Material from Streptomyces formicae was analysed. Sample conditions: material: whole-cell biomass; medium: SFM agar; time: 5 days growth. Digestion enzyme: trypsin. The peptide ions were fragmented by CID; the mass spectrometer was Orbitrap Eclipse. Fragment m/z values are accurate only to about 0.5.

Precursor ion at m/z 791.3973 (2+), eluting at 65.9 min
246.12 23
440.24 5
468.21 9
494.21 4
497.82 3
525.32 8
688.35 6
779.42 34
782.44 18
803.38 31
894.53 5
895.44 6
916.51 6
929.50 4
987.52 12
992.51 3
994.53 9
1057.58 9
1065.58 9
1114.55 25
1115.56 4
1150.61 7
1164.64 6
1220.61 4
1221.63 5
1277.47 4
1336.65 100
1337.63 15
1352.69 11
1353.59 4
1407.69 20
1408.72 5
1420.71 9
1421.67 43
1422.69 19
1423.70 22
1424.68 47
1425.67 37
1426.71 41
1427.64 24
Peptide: [+304.2071]-YGYDLAYADAR
Confidence: confident, 99%
Alternative assignments: none in contention
Precursor mass error: +0.3 ppm | Backbone bonds with an ion: 10 of 10 | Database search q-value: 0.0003 | Protein: N,N-dimethylformamidase beta subunit-like C-terminal domain-containing protein (KY5_3903c, A0A291QB33) | Residues: 263-273 | Taxon: Streptomyces formicae
Matched peaks:
246.12	y2
779.42	y7
894.53	y8
1057.58	y9
1114.55	y10
468.21	b1
525.32	b2
688.35	b3
803.38	b4
916.51	b5
987.52	b6
1150.61	b7
1221.63	b8
1336.65	b9
1407.69	b10
440.24	a1
782.44	precursor-H2O++
1115.56	y10 13C
1337.63	b9 13C
1408.72	b10 13C